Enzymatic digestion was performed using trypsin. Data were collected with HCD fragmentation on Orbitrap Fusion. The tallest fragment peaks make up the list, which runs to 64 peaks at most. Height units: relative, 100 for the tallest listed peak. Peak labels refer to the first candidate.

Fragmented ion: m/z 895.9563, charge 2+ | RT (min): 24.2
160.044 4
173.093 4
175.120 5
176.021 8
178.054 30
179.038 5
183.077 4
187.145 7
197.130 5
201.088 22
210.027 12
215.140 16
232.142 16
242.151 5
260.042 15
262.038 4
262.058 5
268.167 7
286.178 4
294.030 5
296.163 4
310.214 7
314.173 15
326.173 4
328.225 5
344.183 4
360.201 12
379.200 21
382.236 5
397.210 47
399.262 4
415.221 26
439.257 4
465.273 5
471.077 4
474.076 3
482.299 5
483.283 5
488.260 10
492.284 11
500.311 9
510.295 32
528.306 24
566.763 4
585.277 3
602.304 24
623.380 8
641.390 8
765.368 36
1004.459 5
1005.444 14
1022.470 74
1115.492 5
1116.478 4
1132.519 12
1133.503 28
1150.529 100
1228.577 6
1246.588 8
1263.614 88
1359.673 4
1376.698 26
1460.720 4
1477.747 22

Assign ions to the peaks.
{"175.120": "y1", "232.142": "y2", "360.201": "y3", "488.260": "y4", "602.304": "y5", "765.368": "y6", "1022.470": "y8", "1150.529": "y9", "1263.614": "y10", "1376.698": "y11", "1477.747": "y12", "201.088": "b2", "314.173": "b3", "415.221": "b4", "528.306": "b5", "641.390": "b6", "585.277": "y5-NH3", "1004.459": "y8-H2O", "1005.444": "y8-NH3", "1132.519": "y9-H2O", "1133.503": "y9-NH3", "566.763": "y9-H2O^2+", "1246.588": "y10-NH3", "1359.673": "y11-NH3", "1460.720": "y12-NH3", "183.077": "b2-H2O", "296.163": "b3-H2O", "397.210": "b4-H2O", "510.295": "b5-H2O", "623.380": "b6-H2O", "173.093": "a2", "286.178": "a3", "500.311": "a5", "187.145": "int IT-CO", "197.130": "int IT-H2O", "215.140": "int IT", "242.151": "int LQ", "310.214": "int ITL-H2O", "328.225": "int ITL", "399.262": "int AITL"}

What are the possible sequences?
* EAITLLQQEYNQQGR: 99%

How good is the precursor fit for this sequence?
The error is +1.2 ppm relative to the theoretical m/z of 895.9552.

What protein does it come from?
Segregation and condensation protein B (scpB, Q1Q5Y6, Kuenenia stuttgartiensis), residues 41 to 55.

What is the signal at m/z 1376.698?
The peak at m/z 1376.698 belongs to y11, i.e. the last 11 residues (LLQQEYNQQGR), charge 1+.